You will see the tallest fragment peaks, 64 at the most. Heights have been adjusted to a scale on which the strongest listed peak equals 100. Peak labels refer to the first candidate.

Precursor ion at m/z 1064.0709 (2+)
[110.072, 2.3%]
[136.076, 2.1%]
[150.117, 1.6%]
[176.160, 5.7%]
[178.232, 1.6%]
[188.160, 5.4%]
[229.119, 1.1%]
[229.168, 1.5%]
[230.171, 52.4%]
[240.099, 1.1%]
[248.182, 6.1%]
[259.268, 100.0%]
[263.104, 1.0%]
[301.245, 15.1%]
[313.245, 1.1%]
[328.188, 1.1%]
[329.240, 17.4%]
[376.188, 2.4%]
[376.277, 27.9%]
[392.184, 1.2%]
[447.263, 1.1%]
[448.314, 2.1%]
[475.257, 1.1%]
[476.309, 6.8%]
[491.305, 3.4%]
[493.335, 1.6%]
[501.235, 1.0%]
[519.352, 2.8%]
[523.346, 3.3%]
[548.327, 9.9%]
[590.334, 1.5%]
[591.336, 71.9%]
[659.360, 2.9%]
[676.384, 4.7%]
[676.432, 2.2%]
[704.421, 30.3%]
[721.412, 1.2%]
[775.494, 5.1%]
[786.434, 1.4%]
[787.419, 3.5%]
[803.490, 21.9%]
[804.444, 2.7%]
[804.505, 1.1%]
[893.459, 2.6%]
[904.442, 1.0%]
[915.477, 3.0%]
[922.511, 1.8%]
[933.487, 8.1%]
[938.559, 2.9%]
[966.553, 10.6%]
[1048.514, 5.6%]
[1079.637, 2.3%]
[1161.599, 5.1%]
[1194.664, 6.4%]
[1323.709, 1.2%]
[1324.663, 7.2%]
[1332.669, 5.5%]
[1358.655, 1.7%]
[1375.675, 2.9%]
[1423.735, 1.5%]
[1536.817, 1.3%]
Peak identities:
376.277: y1
491.305: y2
548.327: y3
676.384: y4
804.444: y5
933.487: y6
1048.514: y7
1161.599: y8
1324.663: y9
1423.735: y10
1536.817: y11
329.240: b1
476.309: b2
591.336: b3
704.421: b4
803.490: b5
966.553: b6
1079.637: b7
1194.664: b8
1323.709: b9
659.360: y4-17
786.434: y5-18
787.419: y5-17
915.477: y6-18
301.245: a1
448.314: a2
775.494: a5
938.559: a6
229.119: int. DL
263.104: int. FD
328.188: int. DLV
376.188: int. FDL
392.184: int. YLD
475.257: int. FDLV
136.076: Imm-Y
230.171: tag ion
Putative IDs:
#1 (+229.16)-VFDLVYLDEQQGDK(+229.16)	99%
Modifications: a TMT 6/10/11-plex tag on the N-terminus and a TMT 6/10/11-plex tag on K14; Calculated mass: 2126.1301 Da; Precursor error: -1.4 ppm; Explained intensity: 69%; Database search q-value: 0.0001; Protein: Spore protein YabP (yabP, P37558); Taxon: Bacillus subtilis; Measured neutral mass: 2126.127 Da; Order not shown by the fragments: none

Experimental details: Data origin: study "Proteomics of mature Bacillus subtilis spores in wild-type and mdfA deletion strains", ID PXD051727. The sample was obtained from Bacillus subtilis PY79. Experimental condition: strain: PY79; material: mature spores; extract: high pH reversed-phase peptide fraction; fraction: 3. The protease used was trypsin. Data acquired on Orbitrap Fusion.